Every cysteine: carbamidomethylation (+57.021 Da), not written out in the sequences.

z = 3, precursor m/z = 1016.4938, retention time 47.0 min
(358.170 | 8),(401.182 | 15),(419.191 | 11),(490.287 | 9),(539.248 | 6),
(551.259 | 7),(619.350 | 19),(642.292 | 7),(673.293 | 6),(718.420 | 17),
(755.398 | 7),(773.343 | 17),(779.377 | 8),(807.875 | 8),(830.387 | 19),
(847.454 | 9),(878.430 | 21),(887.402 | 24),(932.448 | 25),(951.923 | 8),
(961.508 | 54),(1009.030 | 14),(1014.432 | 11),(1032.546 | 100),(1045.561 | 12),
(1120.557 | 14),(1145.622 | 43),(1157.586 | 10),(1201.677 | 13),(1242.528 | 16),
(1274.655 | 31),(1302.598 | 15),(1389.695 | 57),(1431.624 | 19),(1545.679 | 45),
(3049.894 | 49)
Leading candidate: VTW(diox)LEDRPSGEENLDELANEVEVLMK
Estimated confidence: good, 85%
Formula: C130H207N33O49S; Calculated mass: 3046.4441 Da; Precursor error: +5.1 ppm; Bond coverage: 13 of 25; Protein match: ATP-dependent protease La (LON) domain protein (LCP1, Q9FXH3); Taxon: Arabidopsis thaliana; Precursor neutral mass: 3046.460 Da
Annotated peaks: y5 (619.35); y6 (718.42); y7 (847.45); y8 (961.51); y9 (1032.55); y10 (1145.62); y11 (1274.66); y12 (1389.70); b3 (419.19); b7 (932.45); b11 (1302.60); b12 (1431.62); b13 (1545.68); b13++ (773.34); b15++ (887.40); b16++ (951.92); b3-H2O (401.18)

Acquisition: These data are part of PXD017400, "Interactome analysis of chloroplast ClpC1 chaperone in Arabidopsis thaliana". The sample analysed here came from Arabidopsis thaliana. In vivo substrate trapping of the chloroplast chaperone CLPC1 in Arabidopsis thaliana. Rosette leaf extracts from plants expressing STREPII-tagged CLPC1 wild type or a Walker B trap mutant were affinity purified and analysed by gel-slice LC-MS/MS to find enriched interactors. Recorded for this sample: material: rosette leaf, StrepTactin affinity eluate. Digestion protease: trypsin. Spectrometer: Q Exactive.